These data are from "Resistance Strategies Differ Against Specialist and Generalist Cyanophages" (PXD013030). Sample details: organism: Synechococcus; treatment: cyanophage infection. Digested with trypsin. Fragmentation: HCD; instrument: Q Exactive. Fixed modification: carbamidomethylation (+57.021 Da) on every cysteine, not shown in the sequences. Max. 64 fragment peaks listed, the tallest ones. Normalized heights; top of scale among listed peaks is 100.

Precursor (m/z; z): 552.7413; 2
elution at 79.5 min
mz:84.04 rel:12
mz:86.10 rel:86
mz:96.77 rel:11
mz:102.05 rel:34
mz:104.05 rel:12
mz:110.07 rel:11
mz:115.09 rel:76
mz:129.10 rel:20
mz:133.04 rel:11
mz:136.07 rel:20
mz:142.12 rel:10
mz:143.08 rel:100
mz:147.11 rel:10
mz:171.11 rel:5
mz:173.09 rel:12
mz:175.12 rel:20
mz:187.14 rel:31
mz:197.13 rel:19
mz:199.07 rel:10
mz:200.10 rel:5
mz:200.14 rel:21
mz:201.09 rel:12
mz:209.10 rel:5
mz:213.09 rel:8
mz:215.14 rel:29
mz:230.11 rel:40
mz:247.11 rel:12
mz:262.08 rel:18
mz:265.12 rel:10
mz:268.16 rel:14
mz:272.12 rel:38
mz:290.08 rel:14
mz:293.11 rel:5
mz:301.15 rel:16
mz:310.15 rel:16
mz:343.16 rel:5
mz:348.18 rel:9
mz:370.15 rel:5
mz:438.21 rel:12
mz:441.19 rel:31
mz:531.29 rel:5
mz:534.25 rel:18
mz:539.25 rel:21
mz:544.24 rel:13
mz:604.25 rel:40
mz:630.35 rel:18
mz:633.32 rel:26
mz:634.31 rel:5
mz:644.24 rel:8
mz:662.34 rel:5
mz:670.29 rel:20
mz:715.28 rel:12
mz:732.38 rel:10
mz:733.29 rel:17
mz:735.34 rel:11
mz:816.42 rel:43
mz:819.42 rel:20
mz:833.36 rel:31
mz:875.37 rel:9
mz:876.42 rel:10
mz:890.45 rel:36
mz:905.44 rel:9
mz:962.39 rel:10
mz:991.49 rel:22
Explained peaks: 84.04 (immonium E-H2O) | 102.05 (immonium E) | 104.05 (immonium M) | 110.07 (immonium H) | 115.09 (a(2)) | 136.07 (immonium Y) | 143.08 (b(2)) | 213.09 (y(2)-NH3) | 230.11 (y(2)) | 272.12 (b(3)) | 301.15 (y(3)) | 310.15 (int THA) | 370.15 (int MTH) | 438.21 (y(4)) | 441.19 (int MTHA) | 539.25 (y(5)) | 670.29 (y(6)) | 833.36 (y(7)) | 875.37 (b(8)) | 962.39 (y(8))
Potential peptides: {"AAEYMTHAPN": "99%"}
Molecular formula: C47H69N13O16S; Calculated monoisotopic mass: 1103.4706 Da; Precursor error: -2.3 ppm; Cleavages seen: 7 of 9; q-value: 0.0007; Residues the ladder does not order: P9-N10